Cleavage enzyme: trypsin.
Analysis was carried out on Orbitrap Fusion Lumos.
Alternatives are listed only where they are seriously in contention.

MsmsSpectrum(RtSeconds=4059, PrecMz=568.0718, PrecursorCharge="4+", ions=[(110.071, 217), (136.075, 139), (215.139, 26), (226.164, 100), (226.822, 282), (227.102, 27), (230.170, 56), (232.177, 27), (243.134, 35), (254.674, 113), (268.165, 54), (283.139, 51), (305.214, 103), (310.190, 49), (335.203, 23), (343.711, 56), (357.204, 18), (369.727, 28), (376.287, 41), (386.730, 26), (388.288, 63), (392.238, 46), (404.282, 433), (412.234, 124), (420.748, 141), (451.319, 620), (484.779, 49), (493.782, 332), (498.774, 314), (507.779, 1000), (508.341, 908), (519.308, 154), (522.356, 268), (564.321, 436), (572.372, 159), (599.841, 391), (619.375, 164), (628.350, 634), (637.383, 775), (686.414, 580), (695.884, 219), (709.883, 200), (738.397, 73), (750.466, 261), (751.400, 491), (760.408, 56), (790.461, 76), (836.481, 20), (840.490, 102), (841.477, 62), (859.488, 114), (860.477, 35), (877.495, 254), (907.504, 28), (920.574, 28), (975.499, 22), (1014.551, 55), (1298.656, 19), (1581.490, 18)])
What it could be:
1) [TMTpro]-VDIGTSHIAGYTLEGK[TMTpro] (prob. 0.99)
Mods: a TMTpro tag on the N-terminus and a TMTpro tag on K16
Chemical formula: C89[13C]14H167N21[15N]4O31
Cleavages seen: 13 of 15
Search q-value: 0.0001
Precursor neutral mass: 2268.258 Da
Order not fixed by the main ion series: I3-T5
Peak assignments: 451.319 (y1), 226.164 (y1++), 508.341 (y2), 254.674 (y2++), 637.383 (y3), 750.466 (y4), 404.282 (b1), 519.308 (b2), 790.461 (b5), 877.495 (b6), 1014.551 (b7), 507.779 (b7++), 564.321 (b8++), 599.841 (b9++), 628.350 (b10++), 709.883 (b11++), 760.408 (b12++), 619.375 (y3-H2O), 310.190 (y3-H2O++), 859.488 (b6-H2O), 498.774 (b7-H2O++), 751.400 (b12-H2O++), 376.287 (a1), 215.139 (TL internal), 243.134 (LE internal), 110.071 (imm. H), 136.075 (imm. Y), 305.214 (cleaved tag)